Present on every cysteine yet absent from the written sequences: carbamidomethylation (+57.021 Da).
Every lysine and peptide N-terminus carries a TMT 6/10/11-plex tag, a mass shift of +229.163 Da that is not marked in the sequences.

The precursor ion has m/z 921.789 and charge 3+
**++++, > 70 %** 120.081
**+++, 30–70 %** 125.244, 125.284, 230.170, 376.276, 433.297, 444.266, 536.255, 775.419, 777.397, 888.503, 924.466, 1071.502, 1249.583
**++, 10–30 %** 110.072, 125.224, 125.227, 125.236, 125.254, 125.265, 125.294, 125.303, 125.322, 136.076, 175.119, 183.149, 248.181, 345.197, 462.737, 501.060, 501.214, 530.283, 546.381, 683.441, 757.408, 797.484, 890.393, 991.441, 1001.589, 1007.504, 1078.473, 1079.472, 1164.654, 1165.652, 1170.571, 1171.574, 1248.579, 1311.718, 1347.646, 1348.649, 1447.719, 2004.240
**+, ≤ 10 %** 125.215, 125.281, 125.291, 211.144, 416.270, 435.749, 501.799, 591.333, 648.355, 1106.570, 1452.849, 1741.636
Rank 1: VDFGEFM[Oxidation]VFVVGLSTACEAFHR [99%]
Modified residues: oxidation on M7 | Chemical formula: C123[13C]4H188N29[15N]O35S2 | Theoretical neutral mass: 2762.3399 Da | Share of listed intensity explained: 45% | Backbone bonds with an ion: 14 of 21 | From protein: EF-hand domain-containing protein (s100a10b, A0A8C5BHE7) | Organism: Gadus morhua | Order not shown by the fragments: V1-D2, F9-V10, G12-L13, A16-E18, A19-H21
Peaks accounted for: 110.072 imm H, 120.081 imm F, 175.119 y1, 230.170 tag ion, 416.270 a2, 444.266 b2, 530.283 y4, 591.333 b3, 648.355 b4, 777.397 b5, 890.393 y7, 924.466 b6, 991.441 y8, 1007.504 b7-CH4SO, 1071.502 b7, 1078.473 y9, 1079.472 y9 isotope, 1106.570 b8-CH4SO, 1170.571 b8, 1171.574 b8 isotope, 1248.579 y11, 1249.583 y11 isotope, 1347.646 y12, 1348.649 y12 isotope

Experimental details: Taxon: Gadus morhua. The sample: material: liver. Protease: trypsin. Peptides were fragmented with HCD and the spectra were recorded on Q Exactive.